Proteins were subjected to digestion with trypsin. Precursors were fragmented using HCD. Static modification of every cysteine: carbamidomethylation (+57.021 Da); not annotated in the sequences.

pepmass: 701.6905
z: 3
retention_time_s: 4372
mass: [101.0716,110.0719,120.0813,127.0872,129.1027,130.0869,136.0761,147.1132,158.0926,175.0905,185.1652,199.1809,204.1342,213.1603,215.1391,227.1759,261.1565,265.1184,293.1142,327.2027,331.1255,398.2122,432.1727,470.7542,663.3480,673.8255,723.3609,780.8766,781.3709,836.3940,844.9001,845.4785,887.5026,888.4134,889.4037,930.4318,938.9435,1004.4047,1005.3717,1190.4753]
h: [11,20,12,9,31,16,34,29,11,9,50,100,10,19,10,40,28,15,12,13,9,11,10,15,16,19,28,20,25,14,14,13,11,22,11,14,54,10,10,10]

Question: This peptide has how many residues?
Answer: 18 residues long.

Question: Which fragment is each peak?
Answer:
147.1132: y1
261.1565: y2
398.2122: y3
673.8255: y11(2+)
723.3609: y12(2+)
780.8766: y13(2+)
844.9001: y14(2+)
888.4134: y15(2+)
938.9435: y16(2+)
227.1759: b2
129.1027: y1-18
130.0869: y1-17
836.3940: y14-17(2+)
930.4318: y16-17(2+)
199.1809: a2
215.1391: internal LT
331.1255: internal SQD
432.1727: internal TSQD
101.0716: immonium Q
110.0719: immonium H
136.0761: immonium Y

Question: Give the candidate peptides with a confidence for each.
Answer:
- LLTSQDVSYDEARNLHNK, 0.99

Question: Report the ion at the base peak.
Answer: m/z 199.1809 represents a2, namely the first 2 residues (LL), charge 1+, minus CO.

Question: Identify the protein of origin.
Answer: Spectrin beta chain, erythrocytic (SPTB, P11277), residues 1294 to 1311.